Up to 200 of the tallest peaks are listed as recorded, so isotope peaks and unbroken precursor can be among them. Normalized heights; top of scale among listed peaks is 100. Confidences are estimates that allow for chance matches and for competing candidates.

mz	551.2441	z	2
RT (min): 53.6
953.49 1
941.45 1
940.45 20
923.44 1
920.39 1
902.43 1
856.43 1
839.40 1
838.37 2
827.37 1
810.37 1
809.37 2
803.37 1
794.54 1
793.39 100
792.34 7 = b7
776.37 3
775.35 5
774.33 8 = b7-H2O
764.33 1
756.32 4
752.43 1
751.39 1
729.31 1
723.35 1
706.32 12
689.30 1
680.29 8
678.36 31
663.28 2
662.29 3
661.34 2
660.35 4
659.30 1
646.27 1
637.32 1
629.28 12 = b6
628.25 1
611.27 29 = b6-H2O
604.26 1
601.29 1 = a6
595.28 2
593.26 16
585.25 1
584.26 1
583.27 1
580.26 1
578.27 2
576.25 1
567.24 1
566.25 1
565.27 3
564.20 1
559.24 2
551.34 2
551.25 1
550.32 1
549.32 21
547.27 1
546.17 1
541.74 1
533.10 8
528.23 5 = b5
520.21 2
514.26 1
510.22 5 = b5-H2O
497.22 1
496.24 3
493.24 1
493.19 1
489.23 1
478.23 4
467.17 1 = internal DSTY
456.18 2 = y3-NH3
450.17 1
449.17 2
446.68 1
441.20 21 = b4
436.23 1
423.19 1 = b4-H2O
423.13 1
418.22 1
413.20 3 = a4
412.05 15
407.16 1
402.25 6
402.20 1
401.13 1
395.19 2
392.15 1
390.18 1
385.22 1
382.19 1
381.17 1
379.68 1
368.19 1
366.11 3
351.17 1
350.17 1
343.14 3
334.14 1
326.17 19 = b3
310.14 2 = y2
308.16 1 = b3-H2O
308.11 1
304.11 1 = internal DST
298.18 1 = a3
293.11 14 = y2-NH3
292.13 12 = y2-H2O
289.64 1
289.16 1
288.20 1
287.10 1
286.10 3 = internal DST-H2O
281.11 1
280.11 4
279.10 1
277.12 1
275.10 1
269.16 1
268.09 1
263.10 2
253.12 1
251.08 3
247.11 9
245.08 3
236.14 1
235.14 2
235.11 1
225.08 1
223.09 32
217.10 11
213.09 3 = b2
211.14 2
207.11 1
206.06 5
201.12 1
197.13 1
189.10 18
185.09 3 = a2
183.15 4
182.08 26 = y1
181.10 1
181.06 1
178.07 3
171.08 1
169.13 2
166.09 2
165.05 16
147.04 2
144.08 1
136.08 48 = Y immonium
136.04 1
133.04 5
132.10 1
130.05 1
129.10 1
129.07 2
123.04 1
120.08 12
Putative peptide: DPIDSTYQY
How sure: 99%
Competing matches: none found
Mass error: +6.7 ppm | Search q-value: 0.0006 | Observed mass: 1100.474 Da | Order not fixed by the main ion series: D1-P2

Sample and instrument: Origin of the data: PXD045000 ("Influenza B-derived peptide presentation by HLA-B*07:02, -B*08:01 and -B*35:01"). Derived from Homo sapiens. Experimental condition: strain: C1R.B*35:01; material: B-lymphoblastoid cells; genotype: transfected with HLA-B*35:01; treatment: uninfected; extract: HLA class I peptides immunopurified with W6/32 antibody; fraction: pool 3. No enzymatic digestion preceded the measurement of these peptides. Instrument: Q Exactive.